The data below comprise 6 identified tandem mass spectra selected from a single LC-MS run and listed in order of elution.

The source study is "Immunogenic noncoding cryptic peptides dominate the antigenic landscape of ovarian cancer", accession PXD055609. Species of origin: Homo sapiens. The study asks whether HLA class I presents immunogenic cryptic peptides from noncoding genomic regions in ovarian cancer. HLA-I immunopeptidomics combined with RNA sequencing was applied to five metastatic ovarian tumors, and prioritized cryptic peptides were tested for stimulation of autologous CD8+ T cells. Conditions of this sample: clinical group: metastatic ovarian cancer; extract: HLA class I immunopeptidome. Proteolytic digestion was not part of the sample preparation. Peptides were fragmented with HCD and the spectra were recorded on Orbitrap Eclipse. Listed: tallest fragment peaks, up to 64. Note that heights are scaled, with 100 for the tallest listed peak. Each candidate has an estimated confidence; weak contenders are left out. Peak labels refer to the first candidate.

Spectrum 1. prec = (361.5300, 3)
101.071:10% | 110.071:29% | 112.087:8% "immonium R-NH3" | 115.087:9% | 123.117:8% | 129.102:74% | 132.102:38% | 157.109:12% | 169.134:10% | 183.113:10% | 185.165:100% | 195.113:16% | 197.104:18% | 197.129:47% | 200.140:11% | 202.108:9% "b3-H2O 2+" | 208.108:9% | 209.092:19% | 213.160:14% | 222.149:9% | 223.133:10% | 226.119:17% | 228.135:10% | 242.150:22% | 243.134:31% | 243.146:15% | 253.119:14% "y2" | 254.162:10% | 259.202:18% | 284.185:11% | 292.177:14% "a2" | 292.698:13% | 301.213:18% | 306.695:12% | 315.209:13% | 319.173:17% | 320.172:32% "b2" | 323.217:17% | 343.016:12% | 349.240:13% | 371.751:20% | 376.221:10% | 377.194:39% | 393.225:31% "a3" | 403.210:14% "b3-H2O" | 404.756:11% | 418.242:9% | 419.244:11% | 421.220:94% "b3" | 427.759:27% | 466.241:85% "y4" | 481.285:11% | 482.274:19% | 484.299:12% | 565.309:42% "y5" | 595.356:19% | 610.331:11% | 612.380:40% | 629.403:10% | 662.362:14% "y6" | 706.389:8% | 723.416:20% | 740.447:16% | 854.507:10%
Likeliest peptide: RYTPVGRSF (firm)
Measured neutral mass: 1081.568 Da
Stretches of unproven order: R1-Y2, G6-R7, S8-F9

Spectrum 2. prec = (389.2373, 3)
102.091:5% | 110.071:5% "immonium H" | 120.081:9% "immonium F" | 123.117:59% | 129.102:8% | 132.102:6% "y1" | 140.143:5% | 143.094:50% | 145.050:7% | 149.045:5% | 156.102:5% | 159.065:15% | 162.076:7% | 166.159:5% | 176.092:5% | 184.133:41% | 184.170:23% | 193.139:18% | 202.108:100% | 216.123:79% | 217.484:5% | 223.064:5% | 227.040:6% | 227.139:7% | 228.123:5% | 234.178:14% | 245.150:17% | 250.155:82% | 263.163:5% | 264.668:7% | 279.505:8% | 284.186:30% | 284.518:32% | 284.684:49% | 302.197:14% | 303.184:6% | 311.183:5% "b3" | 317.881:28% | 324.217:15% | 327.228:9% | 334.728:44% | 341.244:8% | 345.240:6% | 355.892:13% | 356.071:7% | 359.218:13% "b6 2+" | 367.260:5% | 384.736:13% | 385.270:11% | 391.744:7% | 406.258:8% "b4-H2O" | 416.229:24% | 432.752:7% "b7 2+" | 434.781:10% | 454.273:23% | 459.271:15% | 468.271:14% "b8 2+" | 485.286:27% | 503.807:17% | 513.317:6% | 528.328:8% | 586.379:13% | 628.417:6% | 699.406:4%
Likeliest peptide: RPGLHRFAVL (good)
Measured neutral mass: 1164.690 Da
Stretches of unproven order: R1-G3, L4-R6

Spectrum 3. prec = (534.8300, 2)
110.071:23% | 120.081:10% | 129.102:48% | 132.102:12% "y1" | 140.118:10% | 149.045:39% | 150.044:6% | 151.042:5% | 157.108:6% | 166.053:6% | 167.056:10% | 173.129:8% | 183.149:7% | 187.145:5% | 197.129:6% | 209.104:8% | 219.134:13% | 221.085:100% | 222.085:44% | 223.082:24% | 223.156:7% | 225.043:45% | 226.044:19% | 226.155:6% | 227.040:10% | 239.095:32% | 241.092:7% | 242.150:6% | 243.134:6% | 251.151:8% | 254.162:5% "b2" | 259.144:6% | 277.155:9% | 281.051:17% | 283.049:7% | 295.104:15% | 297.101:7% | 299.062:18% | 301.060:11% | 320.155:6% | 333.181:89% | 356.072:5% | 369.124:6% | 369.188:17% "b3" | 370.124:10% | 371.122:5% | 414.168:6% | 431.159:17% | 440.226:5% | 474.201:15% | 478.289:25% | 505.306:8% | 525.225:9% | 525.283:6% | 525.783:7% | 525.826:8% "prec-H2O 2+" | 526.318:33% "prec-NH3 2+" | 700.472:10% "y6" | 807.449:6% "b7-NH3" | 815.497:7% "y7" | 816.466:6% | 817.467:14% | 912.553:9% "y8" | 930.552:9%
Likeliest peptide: RPDVVRTLL (good)
Measured neutral mass: 1067.645 Da
Stretches of unproven order: V4-L8

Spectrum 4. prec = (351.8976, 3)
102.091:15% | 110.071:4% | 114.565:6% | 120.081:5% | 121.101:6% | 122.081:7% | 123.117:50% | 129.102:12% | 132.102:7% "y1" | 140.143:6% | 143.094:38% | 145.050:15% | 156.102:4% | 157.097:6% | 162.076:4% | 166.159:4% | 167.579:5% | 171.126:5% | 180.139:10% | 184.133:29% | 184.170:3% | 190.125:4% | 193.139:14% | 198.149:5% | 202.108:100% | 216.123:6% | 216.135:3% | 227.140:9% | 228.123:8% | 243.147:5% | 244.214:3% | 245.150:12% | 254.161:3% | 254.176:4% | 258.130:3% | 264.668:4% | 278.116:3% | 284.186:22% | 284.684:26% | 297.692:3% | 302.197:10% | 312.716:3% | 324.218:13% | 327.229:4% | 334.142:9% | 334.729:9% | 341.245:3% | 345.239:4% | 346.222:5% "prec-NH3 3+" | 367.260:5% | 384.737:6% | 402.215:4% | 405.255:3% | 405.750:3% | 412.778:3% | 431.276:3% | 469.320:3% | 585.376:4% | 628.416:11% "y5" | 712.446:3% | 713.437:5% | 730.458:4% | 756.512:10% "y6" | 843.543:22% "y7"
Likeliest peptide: LPSKIRINL (good)
Measured neutral mass: 1052.671 Da
Stretches of unproven order: L1-P2, I5-N8

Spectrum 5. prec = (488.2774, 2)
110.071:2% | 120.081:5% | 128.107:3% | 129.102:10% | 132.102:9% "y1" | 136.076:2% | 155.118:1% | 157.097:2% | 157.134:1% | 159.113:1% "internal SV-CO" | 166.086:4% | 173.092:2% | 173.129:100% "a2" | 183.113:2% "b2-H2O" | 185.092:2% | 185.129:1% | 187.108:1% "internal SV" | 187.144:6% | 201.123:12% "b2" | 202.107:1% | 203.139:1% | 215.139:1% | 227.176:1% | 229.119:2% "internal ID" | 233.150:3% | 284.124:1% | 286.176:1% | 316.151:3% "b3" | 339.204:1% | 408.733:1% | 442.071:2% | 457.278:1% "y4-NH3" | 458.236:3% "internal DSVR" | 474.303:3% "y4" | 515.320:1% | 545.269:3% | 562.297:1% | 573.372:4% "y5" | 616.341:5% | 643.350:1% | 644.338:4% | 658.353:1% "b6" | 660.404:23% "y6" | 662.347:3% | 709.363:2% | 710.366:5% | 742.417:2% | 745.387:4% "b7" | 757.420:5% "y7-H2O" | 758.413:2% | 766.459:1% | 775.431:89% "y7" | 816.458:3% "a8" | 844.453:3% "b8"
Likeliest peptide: SIDSVRSVL (firm)
Measured neutral mass: 974.540 Da
Stretches of unproven order: S1-I2

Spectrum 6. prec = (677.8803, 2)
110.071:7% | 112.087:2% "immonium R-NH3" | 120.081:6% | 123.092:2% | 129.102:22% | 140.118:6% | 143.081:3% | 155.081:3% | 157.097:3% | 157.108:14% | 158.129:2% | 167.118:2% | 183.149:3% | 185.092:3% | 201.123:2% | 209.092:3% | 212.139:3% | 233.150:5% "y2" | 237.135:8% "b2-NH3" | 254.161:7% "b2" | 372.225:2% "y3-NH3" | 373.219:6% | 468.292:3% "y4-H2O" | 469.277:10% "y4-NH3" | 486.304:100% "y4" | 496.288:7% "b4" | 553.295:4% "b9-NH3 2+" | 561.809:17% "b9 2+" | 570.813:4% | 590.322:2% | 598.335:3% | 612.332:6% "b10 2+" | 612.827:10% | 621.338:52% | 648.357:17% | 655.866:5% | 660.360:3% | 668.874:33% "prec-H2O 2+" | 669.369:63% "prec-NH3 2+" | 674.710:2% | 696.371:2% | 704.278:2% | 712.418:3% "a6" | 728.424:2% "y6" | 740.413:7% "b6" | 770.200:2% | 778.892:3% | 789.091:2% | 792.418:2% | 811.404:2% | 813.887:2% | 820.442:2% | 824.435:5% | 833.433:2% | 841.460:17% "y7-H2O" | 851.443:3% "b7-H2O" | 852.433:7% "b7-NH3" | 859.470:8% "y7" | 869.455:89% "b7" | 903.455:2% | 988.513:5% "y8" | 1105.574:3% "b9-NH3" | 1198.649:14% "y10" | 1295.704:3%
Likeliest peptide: RPLEMIEPRTL (firm)
Measured neutral mass: 1353.746 Da
Stretches of unproven order: P8-R9